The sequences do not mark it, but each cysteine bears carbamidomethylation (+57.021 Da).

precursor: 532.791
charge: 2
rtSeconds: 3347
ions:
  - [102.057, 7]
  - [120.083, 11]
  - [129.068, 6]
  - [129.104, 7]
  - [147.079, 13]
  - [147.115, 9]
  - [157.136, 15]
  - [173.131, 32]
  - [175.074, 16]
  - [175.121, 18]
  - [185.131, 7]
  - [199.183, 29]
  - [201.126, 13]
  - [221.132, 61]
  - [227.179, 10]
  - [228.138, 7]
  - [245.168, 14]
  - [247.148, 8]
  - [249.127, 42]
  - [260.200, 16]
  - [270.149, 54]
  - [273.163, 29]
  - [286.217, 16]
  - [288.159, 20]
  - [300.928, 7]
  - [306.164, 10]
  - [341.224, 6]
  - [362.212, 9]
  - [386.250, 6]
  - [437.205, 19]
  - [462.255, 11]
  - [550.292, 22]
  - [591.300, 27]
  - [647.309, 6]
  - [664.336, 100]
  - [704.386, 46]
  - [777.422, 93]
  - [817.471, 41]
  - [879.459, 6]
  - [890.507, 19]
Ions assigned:
* 175.121 = y1 +R
* 306.164 = y2 +M
* 437.205 = y3 +M
* 550.292 = y4 +L
* 664.336 = y5 +N
* 777.422 = y6 +I
* 890.507 = y7 +I
* 175.074 = b2 +SS
* 288.159 = b3 +I
* 647.309 = y5-NH3
* 270.149 = b3-H2O
* 147.079 = a2
* 173.131 = internal SI-CO
* 199.183 = internal II-CO
* 201.126 = internal SI
* 227.179 = internal II
* 228.138 = internal IN
* 341.224 = internal IIN
Peptide matches: {"SSIINLMMR": "99%"}
Formula: C44H81N13O13S2
Theoretical neutral mass: 1063.5518 Da
Share of listed intensity explained: 55%
Bond coverage: 7 of 8
Source protein: ABC transporter ATP-binding protein (exp, A0A1D2LNV4)
Residues: 390-398
Protein's organism: Brochothrix thermosphacta
Precursor neutral mass: 1063.567 Da
Order not fixed by the main ion series: none
Probable co-eluting peptide: TFIIEVMGR, charge 2, m/z 533.30; its peaks: b2 249.127, b3 362.212, y4 462.255, y5 591.300, y6 704.386, y7 817.471

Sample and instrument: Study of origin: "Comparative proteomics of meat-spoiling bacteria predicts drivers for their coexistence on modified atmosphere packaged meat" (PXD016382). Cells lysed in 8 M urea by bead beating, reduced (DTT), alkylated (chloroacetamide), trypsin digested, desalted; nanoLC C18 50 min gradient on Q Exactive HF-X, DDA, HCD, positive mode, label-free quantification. Sample details: material: bacterial cells; medium: meat simulation medium; time: exponential growth phase. The protease used was trypsin. Fragmentation was carried out by HCD, with Q Exactive HF-X as the instrument.